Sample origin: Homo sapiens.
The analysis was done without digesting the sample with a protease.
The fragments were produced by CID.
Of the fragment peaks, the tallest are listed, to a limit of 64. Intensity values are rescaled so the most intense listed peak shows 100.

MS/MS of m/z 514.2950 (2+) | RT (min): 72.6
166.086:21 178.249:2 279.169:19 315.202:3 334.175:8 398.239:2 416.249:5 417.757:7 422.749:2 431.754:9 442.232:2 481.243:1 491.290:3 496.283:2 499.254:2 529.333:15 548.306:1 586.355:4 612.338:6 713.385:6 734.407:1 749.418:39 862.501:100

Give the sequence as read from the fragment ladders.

The neutral mass of the precursor (m/z 514.2950, 2+) is 1026.575 Da.

y ladder from the C-terminus, baseline water + proton = 19.018:
y1 166.086: +147.068 = F
y2 279.169: +113.083 = L/I
y3 442.232: +163.063 = Y
y4 499.254: +57.022 = G
y5 612.338: +113.084 = L/I
y6 713.385: +101.047 = T
From the last y ion to the whole peptide (MH+): 314.20 = a stretch that the mass alone does not identify

The b ions, taken from the N-terminus, build up from a proton (1.007):
b 315.202: +314.195 = a stretch that the mass alone does not identify
b 416.249: +101.047 = T
b 529.333: +113.084 = L/I
b 586.355: +57.022 = G
b 749.418: +163.063 = Y
b 862.501: +113.083 = L/I
MH+ - H2O - last b ion: 147.07 = F

That gives [314.195 Da]TLGYLF; these steps do not settle the rest. Mass does not tell L from I, so L stands for either.

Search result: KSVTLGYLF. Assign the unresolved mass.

KSV weighs 314.195, for the gap of 314.195.
Calculated mass 1026.575 Da; observed 1026.575 Da.

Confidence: 99%
Assignments:
166.086 → y1
279.169 → y2
315.202 → b3
334.175 → internal-LGY
398.239 → b4-H2O
416.249 → b4
422.749 → b8-H2O++
431.754 → b8++
442.232 → y3
481.243 → y4-H2O
499.254 → y4
529.333 → b5
586.355 → b6
612.338 → y5
713.385 → y6
749.418 → b7
862.501 → b8